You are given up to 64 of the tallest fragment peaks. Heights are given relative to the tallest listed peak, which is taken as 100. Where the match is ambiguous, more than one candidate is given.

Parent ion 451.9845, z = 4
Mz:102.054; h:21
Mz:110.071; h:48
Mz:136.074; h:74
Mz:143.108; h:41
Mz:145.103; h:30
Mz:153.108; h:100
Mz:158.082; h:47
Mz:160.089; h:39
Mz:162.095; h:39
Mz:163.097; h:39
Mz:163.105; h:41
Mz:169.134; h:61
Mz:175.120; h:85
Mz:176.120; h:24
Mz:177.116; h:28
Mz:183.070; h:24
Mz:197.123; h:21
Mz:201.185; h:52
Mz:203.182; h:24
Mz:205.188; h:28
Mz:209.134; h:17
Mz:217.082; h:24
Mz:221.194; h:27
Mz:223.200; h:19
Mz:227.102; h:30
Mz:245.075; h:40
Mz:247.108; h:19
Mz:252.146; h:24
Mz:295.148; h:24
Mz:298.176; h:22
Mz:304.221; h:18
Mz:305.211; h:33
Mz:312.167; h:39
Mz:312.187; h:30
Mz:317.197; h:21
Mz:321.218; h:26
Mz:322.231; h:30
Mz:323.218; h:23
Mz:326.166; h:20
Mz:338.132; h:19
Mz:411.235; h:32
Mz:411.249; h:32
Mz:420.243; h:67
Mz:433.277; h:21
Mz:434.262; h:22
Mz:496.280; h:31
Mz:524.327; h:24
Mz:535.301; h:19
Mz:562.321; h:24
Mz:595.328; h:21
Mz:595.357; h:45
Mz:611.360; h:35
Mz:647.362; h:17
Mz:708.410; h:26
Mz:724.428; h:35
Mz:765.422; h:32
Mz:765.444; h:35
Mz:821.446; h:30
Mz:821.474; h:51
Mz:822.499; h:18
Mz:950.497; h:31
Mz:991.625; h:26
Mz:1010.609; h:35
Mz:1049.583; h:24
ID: (+304.21)-QEYDEAGPSIVHR (high, 99%)
PTMs: an iTRAQ 8-plex tag on the N-terminus | Chemical formula: C71[13C]7H121N22[15N]O26 | Theoretical neutral mass: 1803.9058 Da | Explained intensity: 22% | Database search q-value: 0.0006 | Precursor neutral mass: 1803.909 Da | Order not shown by the fragments: Y3-A6, V11-H12
Labelled peaks: Imm-E at 102.054; Imm-H at 110.071; Imm-Y at 136.074; y1 at 175.120; y2-NH3 at 295.148; int. PSI at 298.176; y3 at 411.249; b1 at 433.277; y4 at 524.327; b2 at 562.321; y5 at 611.360; y6 at 708.410; y7 at 765.444

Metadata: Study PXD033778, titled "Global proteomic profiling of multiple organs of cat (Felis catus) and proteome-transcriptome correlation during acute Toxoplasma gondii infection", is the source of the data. Sampled organism(s): Felis catus. Experimental condition: time: 7 days post-infection. The digesting enzyme was trypsin. Which instrument? TripleTOF 5600.